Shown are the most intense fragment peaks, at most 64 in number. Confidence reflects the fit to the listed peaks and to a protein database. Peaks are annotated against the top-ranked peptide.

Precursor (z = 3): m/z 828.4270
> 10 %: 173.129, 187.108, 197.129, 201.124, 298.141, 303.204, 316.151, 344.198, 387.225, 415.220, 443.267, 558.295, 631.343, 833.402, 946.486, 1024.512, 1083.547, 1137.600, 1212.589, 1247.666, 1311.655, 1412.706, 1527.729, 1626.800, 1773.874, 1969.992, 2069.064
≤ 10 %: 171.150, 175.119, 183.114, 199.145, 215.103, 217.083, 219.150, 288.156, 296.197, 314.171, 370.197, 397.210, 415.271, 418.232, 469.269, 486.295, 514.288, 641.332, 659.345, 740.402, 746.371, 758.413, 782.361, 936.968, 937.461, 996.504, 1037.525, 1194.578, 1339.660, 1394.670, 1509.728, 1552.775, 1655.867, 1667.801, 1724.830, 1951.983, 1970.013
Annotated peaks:
303.204 y3 +GVK
418.232 y4 +D
631.343 y7 +GGV
746.371 y8 +D
833.402 y9 +S
946.486 y10 +I
1083.547 y11 +H
1212.589 y12 +E
1311.655 y13 +V
1412.706 y14 +T
1527.729 y15 +D
1626.800 y16 +V
1773.874 y17 +F
936.968 y18 2+ +V
1969.992 y19 +P
2069.064 y20 +V
201.124 b2 +VT
316.151 b3 +D
415.220 b4 +V
514.288 b5 +V
1194.578 y12-H2O
1509.728 y15-H2O
1951.983 y19-H2O
183.114 b2-H2O
298.141 b3-H2O
397.210 b4-H2O
173.129 a2
288.156 a3
387.225 a4
486.295 a5
171.150 internal VV-CO
187.108 internal DV-CO
197.129 internal VP
199.145 internal VV
215.103 internal DV
217.083 internal TD
296.197 internal VVP
314.171 internal DVV
344.198 internal PVF
443.267 internal VPVF
558.295 internal PVFVD
659.345 internal PVFVDT
Proposed peptides:
1. VTDVVPVFVDTVEHISDGGVDGVK [very high, 99%]
Calculated mass: 2482.2591 Da
Error: +0.0 ppm
Backbone bonds with an ion: 18 of 23
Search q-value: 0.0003
Protein match: Nudix hydrolase domain-containing protein (SRIMR7_19435, A0ABY3Z2L2)
Stretches of unproven order: V1-T2, G18-V20, G22-K24

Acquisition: Biological source: Streptomyces rimosus subsp. rimosus. Sample conditions: material: cells. The protease here was trypsin. Instrument for these spectra: Q Exactive HF. Processing: isotope clusters collapsed and converted to charge 1; other peaks left as measured.